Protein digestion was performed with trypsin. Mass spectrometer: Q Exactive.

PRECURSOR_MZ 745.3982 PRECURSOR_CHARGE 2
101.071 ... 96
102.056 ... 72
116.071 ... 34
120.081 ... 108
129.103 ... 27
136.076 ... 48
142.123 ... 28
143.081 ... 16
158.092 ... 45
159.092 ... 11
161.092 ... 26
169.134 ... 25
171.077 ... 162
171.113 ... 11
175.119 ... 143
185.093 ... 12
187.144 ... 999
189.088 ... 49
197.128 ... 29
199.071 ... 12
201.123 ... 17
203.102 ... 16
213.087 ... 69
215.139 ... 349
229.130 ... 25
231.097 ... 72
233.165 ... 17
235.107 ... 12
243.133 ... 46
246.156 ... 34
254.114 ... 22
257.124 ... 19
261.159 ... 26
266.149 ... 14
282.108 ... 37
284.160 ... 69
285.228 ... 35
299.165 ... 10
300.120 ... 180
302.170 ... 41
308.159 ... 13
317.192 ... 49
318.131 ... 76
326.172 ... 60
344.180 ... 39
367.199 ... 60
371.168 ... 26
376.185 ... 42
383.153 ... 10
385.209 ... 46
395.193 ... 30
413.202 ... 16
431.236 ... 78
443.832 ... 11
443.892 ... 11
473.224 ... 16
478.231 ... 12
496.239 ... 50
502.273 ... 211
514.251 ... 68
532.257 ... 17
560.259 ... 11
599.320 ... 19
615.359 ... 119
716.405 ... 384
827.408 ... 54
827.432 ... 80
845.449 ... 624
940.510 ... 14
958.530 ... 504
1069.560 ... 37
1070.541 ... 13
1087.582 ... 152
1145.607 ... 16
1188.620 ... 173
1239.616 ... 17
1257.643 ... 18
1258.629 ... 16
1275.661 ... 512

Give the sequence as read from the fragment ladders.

The precursor ion at m/z 745.3982 carries charge 2+, so its neutral mass is 1488.782 Da.

y-ion series, C-terminus onward, starting at 19.018 (water plus a proton):
y1 175.119: +156.101 = R
y2 246.156: +71.037 = A
y3 317.192: +71.036 = A
y4 431.236: +114.044 = N
y5 502.273: +71.037 = A
y6 615.359: +113.086 = L/I
y7 716.405: +101.046 = T
y8 845.449: +129.044 = E
y9 958.530: +113.081 = L/I
y10 1087.582: +129.052 = E
y11 1188.620: +101.038 = T
y12 1275.661: +87.041 = S
Remaining mass between the last y ion and MH+: 214.13 = a gap that may be L/I + T (this step gives no order)

Take a proton (1.007) as the start and read the b series from the N-terminus:
b2 215.139: +214.132 = a gap that may be L/I + T (this step gives no order)
b3 302.170: +87.031 = S
b5 532.257: +230.087 = a gap that may be E + T (this step gives no order)

Putting the steps together: <gap 214.132>STELETLANAAR. This is not a full sequence. Any L could be I.

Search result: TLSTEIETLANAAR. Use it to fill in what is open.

214.132: TL, 214.132 by calculation
Whole peptide: calculated 1488.778 Da, measured 1488.782.

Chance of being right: 99%
Labelled peaks: 187.144 -> a_2+ | 845.449 -> y_8+ | 1275.661 -> y_12+ | 958.530 -> y_9+ | 716.405 -> y_7+ | 215.139 -> b_2+ | 502.273 -> y_5+ | 300.120 -> internal STE-H2O | 1188.620 -> y_11+ | 171.077 -> internal ST-H2O | 1087.582 -> y_10+ | 175.119 -> y_1+ | 615.359 -> y_6+ | 827.432 -> y_8-H2O+ | 431.236 -> y_4+ | 318.131 -> internal STE | 102.056 -> immonium E | 231.097 -> internal TE | 284.160 -> b_3-H2O+ | 213.087 -> internal TE-H2O | 514.251 -> b_5-H2O+ | 326.172 -> internal TEI-H2O | 317.192 -> y_3+ | 189.088 -> internal ST | 385.209 -> b_4-H2O+ | 243.133 -> internal EI | 158.092 -> y_1-NH3+ | 302.170 -> b_3+ | 344.180 -> internal TEI | 1069.560 -> y_10-H2O+ | 246.156 -> y_2+ | 197.128 -> b_2-H2O+ | 161.092 -> internal ST-CO | 229.130 -> y_2-NH3+ | 257.124 -> internal ANA | 1257.643 -> y_12-H2O+ | 201.123 -> internal LS | 532.257 -> b_5+ | 143.081 -> internal AA | 203.102 -> internal TE-CO | 473.224 -> internal TEIE | 1258.629 -> y_12-NH3+ | 1070.541 -> y_10-NH3+